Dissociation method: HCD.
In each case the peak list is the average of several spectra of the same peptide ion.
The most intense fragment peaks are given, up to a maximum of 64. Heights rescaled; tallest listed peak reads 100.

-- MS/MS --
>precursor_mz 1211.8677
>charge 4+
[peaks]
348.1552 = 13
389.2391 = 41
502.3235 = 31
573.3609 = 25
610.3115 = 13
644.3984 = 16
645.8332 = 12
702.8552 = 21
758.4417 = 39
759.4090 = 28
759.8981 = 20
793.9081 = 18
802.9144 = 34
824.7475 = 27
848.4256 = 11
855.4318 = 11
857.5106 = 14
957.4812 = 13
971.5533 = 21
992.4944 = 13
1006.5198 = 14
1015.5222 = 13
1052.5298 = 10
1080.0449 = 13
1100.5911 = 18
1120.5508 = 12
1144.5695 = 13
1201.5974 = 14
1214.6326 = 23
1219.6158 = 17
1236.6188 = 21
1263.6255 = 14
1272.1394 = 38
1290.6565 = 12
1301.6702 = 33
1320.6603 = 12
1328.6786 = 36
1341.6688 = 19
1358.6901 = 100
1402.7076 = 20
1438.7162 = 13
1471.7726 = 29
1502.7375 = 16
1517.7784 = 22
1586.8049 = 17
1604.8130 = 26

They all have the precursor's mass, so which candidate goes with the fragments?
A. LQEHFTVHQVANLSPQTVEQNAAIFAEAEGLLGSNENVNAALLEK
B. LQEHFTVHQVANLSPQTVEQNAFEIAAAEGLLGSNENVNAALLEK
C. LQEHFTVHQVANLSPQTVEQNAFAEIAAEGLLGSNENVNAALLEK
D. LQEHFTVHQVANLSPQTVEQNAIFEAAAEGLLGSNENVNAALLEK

The answer is A.

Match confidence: 99%
Labelled peaks: 389.2391: y3+ | 502.3235: y4+ | 573.3609: y5+ | 644.3984: y6+ | 758.4417: y7+ | 857.5106: y8+ | 971.5533: y9+ | 1100.5911: y10+ | 1214.6326: y11+ | 1301.6702: y12+ | 1358.6901: y13+ | 1471.7726: y14+ | 855.4318: b7+ | 992.4944: b8+ | 1120.5508: b9+ | 1219.6158: b10+ | 610.3115: b10++ | 1290.6565: b11+ | 645.8332: b11++ | 702.8552: b12++ | 1517.7784: b13+ | 1604.8130: b14+ | 802.9144: b14++ | 1015.5222: b18++ | 1080.0449: b19++ | 1236.6188: b22++ | 824.7475: b22+++ | 1272.1394: b23++ | 848.4256: b23+++ | 1328.6786: b24++ | 1341.6688: y13-NH3+ | 1201.5974: b10-H2O+ | 1586.8049: b14-H2O+ | 793.9081: b14-H2O++ | 957.4812: b17-NH3++ | 1006.5198: b18-H2O++ | 1263.6255: b23-NH3++ | 348.1552: internal FAE